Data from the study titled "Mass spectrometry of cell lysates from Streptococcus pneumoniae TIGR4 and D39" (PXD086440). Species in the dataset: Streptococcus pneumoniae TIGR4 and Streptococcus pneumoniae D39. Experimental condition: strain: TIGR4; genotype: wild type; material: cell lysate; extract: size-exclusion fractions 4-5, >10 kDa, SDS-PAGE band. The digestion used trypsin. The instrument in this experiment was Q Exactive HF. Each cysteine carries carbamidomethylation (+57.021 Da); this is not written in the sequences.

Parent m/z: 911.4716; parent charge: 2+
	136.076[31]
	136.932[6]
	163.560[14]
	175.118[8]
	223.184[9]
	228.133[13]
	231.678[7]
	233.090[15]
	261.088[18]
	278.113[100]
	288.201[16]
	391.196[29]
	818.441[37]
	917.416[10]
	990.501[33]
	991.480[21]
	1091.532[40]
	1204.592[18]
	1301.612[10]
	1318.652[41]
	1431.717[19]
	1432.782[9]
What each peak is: 175.118 y1, 288.201 y2, 818.441 y7, 1318.652 y12, 278.113 b2, 391.196 b3, 1091.532 b10, 1301.612 y12-NH3, 261.088 b2-NH3, 228.133 int. NI, 136.076 Y immonium
Leading candidate: YNIINLTGDSSLNELR (near certain, 99%)
Calculated monoisotopic mass: 1820.9268 Da | Mass error: +1.0 ppm | Explained intensity: 68% | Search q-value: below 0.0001 | Source protein: UDP-N-acetylglucosamine--N-acetylmuramyl-(pentapeptide) pyrophosphoryl-undecaprenol N-acetylglucosamine transferase (murG, P0CB60) | Species: Streptococcus pneumoniae | Neutral mass: 1820.929 Da